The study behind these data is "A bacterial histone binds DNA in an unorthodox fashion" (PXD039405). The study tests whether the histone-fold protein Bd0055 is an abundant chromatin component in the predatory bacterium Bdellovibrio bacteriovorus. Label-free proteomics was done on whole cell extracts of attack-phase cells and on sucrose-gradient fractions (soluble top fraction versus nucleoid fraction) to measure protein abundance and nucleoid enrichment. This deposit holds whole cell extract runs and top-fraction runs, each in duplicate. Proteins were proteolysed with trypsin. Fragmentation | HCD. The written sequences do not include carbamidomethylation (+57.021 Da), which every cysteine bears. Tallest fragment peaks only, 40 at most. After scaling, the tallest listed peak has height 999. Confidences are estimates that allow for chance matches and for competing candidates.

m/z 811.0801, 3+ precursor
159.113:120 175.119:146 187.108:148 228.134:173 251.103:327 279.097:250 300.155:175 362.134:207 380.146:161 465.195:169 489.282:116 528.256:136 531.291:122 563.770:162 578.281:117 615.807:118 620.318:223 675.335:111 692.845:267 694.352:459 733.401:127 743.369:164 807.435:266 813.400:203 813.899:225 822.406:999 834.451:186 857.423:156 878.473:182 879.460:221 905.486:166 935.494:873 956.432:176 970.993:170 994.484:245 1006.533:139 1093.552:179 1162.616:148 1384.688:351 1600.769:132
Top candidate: SVYDLPIPPEEGQTATLMISNR
Confidence in the match: 99%
Other possibilities: none found
PTMs: none; Chemical formula: C106H171N27O36S; Calculated monoisotopic mass: 2430.2101 Da; Mass error: +3.4 ppm; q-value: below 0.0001; Precursor neutral mass: 2430.218 Da; Residues whose order the peaks leave open: S1-V2, Y3-D4, P8-Q13, I19-N21
Peak identities: {"822.41": "y15^2", "813.90": "y15-NH3^2", "620.32": "y5", "813.40": "y15-H2O^2", "834.45": "y7", "1093.55": "b10-H2O", "465.20": "b4", "905.49": "y8", "187.11": "b2", "175.12": "y1", "1006.53": "y9", "733.40": "y6", "159.11": "a2", "578.28": "b5", "489.28": "y4", "675.34": "b6"}
Likely interfering peptide: DYTINLIDTPGHVDFTVEVER (3+, m/z 811.74): b2 279.10, b3 380.15, y7 879.46, y8 994.48, y12 1384.69, y14 1600.77